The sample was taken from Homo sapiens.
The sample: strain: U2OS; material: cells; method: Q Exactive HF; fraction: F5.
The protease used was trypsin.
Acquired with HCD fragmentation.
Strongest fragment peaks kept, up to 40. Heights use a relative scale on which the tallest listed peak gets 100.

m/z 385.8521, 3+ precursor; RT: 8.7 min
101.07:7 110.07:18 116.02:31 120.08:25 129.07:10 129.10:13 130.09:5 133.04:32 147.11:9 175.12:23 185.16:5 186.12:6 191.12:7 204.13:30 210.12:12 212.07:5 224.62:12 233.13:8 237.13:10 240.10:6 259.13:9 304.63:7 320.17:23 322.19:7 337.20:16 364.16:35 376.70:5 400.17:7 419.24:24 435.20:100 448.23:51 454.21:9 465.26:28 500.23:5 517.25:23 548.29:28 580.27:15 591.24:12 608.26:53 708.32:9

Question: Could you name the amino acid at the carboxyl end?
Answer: Lysine (K).

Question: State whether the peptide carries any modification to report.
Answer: Yes, list carbamidomethylation on C4 and carbamidomethylation on C7.

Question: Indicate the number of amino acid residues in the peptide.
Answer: A total of 9 residues.

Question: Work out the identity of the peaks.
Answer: 147.11 [y1], 204.13 [y2], 364.16 [y3], 435.20 [y4], 548.29 [y5], 708.32 [y6], 500.23 [y8++], 320.17 [b2], 448.23 [b3], 224.62 [b3++], 608.26 [b4], 304.63 [b4++], 129.10 [y1-H2O], 130.09 [y1-NH3], 186.12 [y2-H2O], 591.24 [b4-NH3], 580.27 [a4], 101.07 [immonium Q], 133.04 [immonium C(cam)]

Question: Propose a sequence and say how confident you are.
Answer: RYQC[Carbamidomethyl]LAC[Carbamidomethyl]GK
Est. probability: 99%
Alternative assignments: none close

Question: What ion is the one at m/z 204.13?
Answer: You are looking at y2 at m/z 204.13, which corresponds to the last 2 residues (GK), charge 1+.